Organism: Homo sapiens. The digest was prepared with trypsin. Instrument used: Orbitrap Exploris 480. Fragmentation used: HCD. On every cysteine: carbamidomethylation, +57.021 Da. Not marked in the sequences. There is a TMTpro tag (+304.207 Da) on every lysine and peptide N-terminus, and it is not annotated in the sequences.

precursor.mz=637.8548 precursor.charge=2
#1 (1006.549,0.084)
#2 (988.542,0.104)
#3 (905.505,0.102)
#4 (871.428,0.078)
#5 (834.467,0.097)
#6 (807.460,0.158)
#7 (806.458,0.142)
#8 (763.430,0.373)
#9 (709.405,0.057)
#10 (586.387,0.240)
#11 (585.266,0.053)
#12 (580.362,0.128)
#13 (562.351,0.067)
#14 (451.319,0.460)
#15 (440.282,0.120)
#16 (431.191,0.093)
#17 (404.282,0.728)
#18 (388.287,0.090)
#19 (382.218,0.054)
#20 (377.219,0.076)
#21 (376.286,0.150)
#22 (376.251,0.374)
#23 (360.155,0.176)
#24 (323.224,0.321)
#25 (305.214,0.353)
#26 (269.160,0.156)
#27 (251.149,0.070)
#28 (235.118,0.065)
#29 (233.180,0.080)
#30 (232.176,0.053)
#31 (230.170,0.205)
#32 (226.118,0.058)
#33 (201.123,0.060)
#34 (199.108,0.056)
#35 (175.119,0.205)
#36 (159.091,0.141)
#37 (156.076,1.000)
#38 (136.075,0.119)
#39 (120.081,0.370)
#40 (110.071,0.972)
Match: VPFDAATLH
Conf.: 99%
PTMs: only the fixed ones | Chemical formula: C53[13C]7H92N12[15N]2O16 | Theoretical neutral mass: 1273.6991 Da | Precursor error: -3.2 ppm | Bonds covered: 6 of 8 | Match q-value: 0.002
Assignments:
- 110.07: H immonium
- 120.08: F immonium
- 156.08: y1
- 251.15: y2-H2O
- 269.16: y2
- 305.21: intact tag
- 360.16: int(PFD)
- 376.29: a1
- 404.28: b1
- 431.19: int(PFDA)
- 763.43: b4
- 834.47: b5
- 871.43: y8
- 905.51: b6
- 988.54: b7-H2O
- 1006.55: b7